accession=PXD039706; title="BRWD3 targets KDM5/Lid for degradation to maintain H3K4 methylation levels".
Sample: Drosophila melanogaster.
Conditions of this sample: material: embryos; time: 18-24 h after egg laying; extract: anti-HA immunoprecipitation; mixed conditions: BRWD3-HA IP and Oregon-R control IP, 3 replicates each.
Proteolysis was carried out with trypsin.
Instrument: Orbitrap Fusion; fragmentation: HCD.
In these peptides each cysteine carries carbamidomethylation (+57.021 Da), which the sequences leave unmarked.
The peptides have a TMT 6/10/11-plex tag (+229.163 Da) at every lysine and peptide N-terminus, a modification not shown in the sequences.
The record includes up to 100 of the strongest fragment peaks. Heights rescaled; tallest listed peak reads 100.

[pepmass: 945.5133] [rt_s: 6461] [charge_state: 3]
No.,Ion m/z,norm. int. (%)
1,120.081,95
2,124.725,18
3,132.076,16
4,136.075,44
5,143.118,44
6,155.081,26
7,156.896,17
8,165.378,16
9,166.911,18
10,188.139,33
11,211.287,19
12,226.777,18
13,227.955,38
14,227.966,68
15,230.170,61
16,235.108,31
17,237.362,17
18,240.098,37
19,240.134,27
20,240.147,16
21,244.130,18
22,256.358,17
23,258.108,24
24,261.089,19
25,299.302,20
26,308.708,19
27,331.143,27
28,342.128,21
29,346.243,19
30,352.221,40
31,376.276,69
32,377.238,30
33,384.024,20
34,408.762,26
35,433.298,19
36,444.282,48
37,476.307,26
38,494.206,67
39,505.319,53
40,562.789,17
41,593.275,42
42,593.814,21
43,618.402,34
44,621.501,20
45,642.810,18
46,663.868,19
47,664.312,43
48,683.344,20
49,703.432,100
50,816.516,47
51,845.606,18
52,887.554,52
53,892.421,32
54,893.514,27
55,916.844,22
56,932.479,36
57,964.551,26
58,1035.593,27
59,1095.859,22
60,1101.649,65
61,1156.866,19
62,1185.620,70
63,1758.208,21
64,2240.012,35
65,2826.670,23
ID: FVINIAVDFISSNPGVGNEGSVITR (0.90)
Modified residues: only the fixed ones
Monoisotopic mass: 2833.5177 Da
Bonds covered: 8 of 24
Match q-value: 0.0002
Neutral mass: 2833.518 Da
Order not shown by the fragments: I3-N4, V7-D8, F9-N13, P14-V16, G17-R25
Fragment ions: 120.081 -> imm. F | 230.170 -> intact tag | 244.130 -> int. GSV | 377.238 -> b1 | 476.307 -> b2 | 703.432 -> b4 | 816.516 -> b5 | 887.554 -> b6 | 932.479 -> y9 | 1101.649 -> b8 | 1185.620 -> y12